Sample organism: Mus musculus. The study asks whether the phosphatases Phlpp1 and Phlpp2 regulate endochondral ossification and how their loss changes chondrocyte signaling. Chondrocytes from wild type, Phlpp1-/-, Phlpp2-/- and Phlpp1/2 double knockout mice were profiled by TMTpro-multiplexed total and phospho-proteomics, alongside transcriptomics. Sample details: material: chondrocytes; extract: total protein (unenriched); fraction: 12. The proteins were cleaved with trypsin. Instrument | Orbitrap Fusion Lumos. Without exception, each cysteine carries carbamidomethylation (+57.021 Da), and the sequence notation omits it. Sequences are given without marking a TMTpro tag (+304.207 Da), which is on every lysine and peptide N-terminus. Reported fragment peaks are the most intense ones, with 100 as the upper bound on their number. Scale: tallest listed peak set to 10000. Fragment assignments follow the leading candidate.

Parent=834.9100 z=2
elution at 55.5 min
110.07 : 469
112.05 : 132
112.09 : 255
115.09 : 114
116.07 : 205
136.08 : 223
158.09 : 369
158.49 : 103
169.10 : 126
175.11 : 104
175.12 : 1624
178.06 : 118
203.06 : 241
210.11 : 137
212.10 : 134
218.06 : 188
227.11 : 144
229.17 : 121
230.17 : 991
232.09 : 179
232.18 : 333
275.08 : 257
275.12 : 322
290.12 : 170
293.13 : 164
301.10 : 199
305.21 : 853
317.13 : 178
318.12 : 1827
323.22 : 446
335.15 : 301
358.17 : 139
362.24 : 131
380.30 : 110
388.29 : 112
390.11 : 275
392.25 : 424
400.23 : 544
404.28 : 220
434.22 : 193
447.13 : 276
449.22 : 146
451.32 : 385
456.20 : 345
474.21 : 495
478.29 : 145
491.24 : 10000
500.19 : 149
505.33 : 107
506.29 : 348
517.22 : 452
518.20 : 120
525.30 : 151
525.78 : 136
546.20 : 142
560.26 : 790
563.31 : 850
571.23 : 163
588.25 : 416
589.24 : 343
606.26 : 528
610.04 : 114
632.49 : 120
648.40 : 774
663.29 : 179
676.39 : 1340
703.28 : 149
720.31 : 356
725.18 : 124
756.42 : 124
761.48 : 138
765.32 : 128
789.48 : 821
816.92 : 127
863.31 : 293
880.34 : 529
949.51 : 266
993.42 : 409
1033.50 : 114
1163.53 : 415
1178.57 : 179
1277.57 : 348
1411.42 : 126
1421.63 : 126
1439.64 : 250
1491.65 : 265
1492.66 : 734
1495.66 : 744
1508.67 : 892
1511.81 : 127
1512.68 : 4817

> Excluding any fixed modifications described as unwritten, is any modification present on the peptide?
Yes. Modification(s): deamidation on N9.

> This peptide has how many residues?
Peptide length = 13 residues.

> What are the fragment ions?
y1+ 175.12 | y2+ 335.15 | y3+ 434.22 | y4+ 491.24 | y5+ 606.26 | y6+ 663.29 | y7+ 720.31 | y8+ 880.34 | y9+ 993.42 | y11+ 1163.53 | y12+ 1277.57 | b1+ 392.25 | b2+ 506.29 | b3+ 563.31 | b4+ 676.39 | b5+ 789.48 | b6+ 949.51 | b9+ 1178.57 | y1-NH3+ 158.09 | y2-NH3+ 318.12 | y4-NH3+ 474.21 | y5-NH3+ 589.24 | y7-NH3+ 703.28 | y8-NH3+ 863.31 | a2+ 478.29 | a4+ 648.40 | a5+ 761.48 | int. CG 218.06 | int. CGG 275.08 | int. GVC 317.13 | int. CGGN[+0.9840] 390.11 | immonium R-NH3 112.09 | tag ion 305.21

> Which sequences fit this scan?
SNGLICGGN[+0.9840]GVCR (near certain, 99%)

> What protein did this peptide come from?
Integrin beta-1 (Itgb1, P09055), residues 563 to 575.